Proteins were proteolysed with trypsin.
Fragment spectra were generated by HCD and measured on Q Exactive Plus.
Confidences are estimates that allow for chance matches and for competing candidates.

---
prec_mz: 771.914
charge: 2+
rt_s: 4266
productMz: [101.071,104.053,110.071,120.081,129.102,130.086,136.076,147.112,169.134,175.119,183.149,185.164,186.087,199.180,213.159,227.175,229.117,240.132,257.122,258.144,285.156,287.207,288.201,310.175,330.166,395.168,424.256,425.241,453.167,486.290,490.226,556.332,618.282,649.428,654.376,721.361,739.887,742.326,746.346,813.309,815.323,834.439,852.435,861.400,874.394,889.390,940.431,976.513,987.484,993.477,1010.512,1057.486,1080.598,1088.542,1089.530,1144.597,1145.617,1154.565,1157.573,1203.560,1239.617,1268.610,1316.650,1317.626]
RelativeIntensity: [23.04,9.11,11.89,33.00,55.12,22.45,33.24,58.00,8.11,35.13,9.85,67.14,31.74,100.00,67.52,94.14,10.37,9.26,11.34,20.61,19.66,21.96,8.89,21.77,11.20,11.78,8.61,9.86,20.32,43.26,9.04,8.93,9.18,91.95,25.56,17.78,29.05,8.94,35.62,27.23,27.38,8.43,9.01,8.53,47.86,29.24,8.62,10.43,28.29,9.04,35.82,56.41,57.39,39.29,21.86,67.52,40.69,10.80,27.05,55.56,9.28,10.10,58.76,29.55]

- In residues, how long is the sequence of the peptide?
  Number of residues: 13.

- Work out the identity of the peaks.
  [(175.119, "y1 +R"), (490.226, "y4 +EAD"), (618.282, "y5 +Q"), (746.346, "y6 +Q"), (874.394, "y7 +Q"), (987.484, "y8 +L"), (1088.542, "y9 +T"), (1203.560, "y10 +D"), (1316.650, "y11 +I"), (227.175, "b2 +LI"), (556.332, "b5 +IDT"), (199.180, "a2"), (330.166, "internal IDT"), (101.071, "immonium Q")]

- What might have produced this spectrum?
  LIIDTLQQQEADR
Estimated confidence: 99%
Also possible: -

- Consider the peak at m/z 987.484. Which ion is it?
  You are looking at y8 at m/z 987.484, which corresponds to the last 8 residues (LQQQEADR), charge 1+.

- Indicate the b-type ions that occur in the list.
  b2 and b5.